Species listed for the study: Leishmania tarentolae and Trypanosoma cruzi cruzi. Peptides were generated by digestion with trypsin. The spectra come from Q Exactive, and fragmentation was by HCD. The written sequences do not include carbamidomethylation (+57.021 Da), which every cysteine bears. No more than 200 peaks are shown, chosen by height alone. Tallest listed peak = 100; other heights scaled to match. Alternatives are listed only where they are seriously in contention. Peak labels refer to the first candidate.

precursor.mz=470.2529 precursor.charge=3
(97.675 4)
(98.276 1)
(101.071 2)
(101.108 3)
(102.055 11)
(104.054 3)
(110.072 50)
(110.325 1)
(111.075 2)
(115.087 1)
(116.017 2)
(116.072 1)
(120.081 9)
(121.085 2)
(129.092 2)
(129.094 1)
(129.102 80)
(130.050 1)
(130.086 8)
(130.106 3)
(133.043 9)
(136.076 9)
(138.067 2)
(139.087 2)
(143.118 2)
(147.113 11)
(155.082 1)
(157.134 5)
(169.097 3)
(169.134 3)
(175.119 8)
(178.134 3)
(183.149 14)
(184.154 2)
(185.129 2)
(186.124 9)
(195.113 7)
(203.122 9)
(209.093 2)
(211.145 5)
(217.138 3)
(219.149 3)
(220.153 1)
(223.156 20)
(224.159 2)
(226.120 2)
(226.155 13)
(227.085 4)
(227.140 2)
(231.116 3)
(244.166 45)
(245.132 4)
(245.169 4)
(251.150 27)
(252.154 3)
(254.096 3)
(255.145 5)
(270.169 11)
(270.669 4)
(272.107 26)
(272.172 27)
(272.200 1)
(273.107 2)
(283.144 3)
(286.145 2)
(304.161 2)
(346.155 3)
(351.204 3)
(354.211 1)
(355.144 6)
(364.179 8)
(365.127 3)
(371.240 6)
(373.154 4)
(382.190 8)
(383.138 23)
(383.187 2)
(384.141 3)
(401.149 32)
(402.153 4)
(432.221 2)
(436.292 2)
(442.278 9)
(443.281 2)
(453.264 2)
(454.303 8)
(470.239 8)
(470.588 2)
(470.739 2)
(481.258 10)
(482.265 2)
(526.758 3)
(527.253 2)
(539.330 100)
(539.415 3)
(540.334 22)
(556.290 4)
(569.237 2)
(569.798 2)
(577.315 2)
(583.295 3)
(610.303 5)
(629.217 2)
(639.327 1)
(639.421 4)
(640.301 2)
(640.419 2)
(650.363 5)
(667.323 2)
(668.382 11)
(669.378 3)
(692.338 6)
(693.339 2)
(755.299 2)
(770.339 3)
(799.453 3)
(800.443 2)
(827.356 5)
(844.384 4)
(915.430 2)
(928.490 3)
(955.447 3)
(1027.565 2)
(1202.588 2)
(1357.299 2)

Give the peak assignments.
y1 +K 147.113; y2 +P 244.166; y4 +PI 454.303; y6 +GK 639.421; y7 +C 799.453; y8 +E 928.490; y9 +V 1027.565; b2 +HL 251.150; b3 +M 382.190; b4 +V 481.258; b5 +E 610.303; b6 +C 770.339; b7 +G 827.356; b8 +K 955.447; b9 2+ +P 526.758; b10 2+ +I 583.295; y1-H2O 129.102; y1-NH3 130.086; y2-H2O 226.155; y2-NH3 227.140; y4-H2O 436.292; b3-H2O 364.179; a2 223.156; a4 453.264; CGK internal 346.155; Imm-K 101.108; Imm-E 102.055; Imm-M 104.054; Imm-H 110.072; Imm-C(cam) 133.043; Imm-H M+1 111.075; y1-H2O M+1 130.106; a2 M+1 224.159; y2 M+1 245.169; b2 M+1 252.154; b4 M+1 482.265; y6 M+1 640.419

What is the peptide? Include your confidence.
1) HLMVECGKPIPK (0.99)

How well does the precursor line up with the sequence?
The computed m/z is 470.2528; the error is therefore +0.1 ppm.

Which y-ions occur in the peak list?
y1, y2, y4, y6, y7, y8 and y9.

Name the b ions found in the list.
b2, b3, b4, b5, b6, b7, b8, b9 and b10.

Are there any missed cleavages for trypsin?
No missed cleavages.